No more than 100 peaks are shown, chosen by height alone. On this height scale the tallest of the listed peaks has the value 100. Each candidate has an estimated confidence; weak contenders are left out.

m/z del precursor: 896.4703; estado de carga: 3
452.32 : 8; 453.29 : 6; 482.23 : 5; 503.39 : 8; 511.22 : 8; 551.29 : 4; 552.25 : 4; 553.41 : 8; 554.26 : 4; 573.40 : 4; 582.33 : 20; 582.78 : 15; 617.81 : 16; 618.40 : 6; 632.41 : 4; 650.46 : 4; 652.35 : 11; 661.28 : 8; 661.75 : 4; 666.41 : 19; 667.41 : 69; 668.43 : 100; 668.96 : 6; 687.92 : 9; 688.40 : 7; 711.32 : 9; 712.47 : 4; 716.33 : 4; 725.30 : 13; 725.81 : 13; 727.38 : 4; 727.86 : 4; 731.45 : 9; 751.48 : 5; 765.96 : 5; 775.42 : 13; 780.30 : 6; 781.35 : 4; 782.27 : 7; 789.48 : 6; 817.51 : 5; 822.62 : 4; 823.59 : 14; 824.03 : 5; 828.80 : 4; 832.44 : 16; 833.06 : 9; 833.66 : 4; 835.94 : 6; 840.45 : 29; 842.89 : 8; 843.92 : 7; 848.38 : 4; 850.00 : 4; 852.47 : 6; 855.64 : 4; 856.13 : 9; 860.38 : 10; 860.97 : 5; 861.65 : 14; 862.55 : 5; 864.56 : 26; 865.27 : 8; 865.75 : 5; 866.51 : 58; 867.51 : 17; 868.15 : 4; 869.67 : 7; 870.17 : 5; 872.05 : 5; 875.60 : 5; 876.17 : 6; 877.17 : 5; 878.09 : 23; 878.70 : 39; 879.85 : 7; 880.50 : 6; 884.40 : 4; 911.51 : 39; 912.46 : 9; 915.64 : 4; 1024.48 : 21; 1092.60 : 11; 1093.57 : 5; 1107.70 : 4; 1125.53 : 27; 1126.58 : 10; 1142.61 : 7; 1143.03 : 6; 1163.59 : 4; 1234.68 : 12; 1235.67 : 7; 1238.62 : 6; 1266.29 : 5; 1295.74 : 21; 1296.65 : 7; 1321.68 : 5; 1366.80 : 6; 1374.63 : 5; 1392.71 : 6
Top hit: [TMTpro]-VVFTDPEAASAGLTLAEAEAAGHR [almost certain, 99%]
Mods: a TMTpro tag on the N-terminus
Calculated mass: 2686.3887 Da
Mass error: +0.1 ppm
Explained intensity: 39%
Organism: Streptomyces formicae
Peptide ends: one end was not made by the enzyme
Order taken from the database: P6-E7, L15-A16, A18-E19, A20-R24
Fragment annotation:
* 866.51 = b5
* 911.51 = y9 or y19^2
* 840.45 = y8
* 1125.53 = y11
* 1295.74 = y13
* 1024.48 = y10 or b18^2
* 582.33 = b8^2
* 867.51 = b5 isotope
* 617.81 = b9^2
* 832.44 = b14^2
* 823.59 = b14-18^2
* 725.30 = b12^2
* 1234.68 = b9
* 1092.60 = b7
* 1126.58 = y11 isotope
* 711.32 = y7
* 511.22 = y5
* 503.39 = b2
* 1296.65 = y13 isotope
* 1142.61 = y23^2
* 1235.67 = b9 isotope
* 1238.62 = y12
* 1392.71 = b11
* 1366.80 = y14
* 1093.57 = b7 isotope
* 751.48 = b4
* 1321.68 = b10
* 632.41 = b3-18
* 727.38 = y15^2
* 650.46 = b3
* 712.47 = y7 isotope
* 1163.59 = b8

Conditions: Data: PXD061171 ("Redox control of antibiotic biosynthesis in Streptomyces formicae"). Sample species: Streptomyces formicae. Recorded for this sample: material: whole-cell biomass; medium: SFM agar; time: 5 days growth. Digestion protease: trypsin. The peptide ions were fragmented by CID; the mass spectrometer was Orbitrap Eclipse. Fragments were measured at unit resolution, so match them within 0.5 m/z.